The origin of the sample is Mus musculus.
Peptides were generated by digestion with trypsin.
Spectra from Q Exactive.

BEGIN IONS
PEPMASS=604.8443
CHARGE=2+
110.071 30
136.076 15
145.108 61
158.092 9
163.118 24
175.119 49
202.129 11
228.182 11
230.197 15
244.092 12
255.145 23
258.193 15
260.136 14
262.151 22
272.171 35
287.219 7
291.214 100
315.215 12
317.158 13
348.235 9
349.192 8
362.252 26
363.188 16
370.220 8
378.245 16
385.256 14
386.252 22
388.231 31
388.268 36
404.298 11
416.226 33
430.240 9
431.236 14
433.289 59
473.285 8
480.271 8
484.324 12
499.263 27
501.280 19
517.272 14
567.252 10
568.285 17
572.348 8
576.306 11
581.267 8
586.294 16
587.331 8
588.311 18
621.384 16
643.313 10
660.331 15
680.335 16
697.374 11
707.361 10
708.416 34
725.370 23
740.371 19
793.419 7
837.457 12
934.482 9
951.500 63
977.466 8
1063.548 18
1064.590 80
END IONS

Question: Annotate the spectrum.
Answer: 110.071: imm(H) | 145.108: tag ion | 158.092: y1-NH3 | 175.119: y1 | 230.197: a1 | 255.145: y2-NH3 | 258.193: b1 | 272.171: y2 | 363.188: b5^2 | 385.256: y3 | 473.285: a3 | 484.324: y4 | 501.280: b3 | 588.311: b4 | 621.384: y5 | 697.374: a5 | 707.361: b5-H2O | 708.416: y6 | 725.370: b5 | 837.457: y7 | 934.482: y8-NH3 | 951.500: y8

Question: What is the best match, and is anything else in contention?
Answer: [iTRAQ4plex]-LNESHVLPR (prob. 0.99)

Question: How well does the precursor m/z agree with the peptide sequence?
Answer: Since the calculated m/z is 604.8470, the error works out to -4.5 ppm.

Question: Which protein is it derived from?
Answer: Septin-9 (Septin12, A0A2R8VJU7), residues 313 to 321.

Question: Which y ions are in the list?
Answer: y1, y2, y3, y4, y5, y6, y7 and y8.

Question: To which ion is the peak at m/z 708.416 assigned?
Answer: Ion: y6. m/z: 708.416. Corresponds to the last 6 residues (SHVLPR), charge 1+.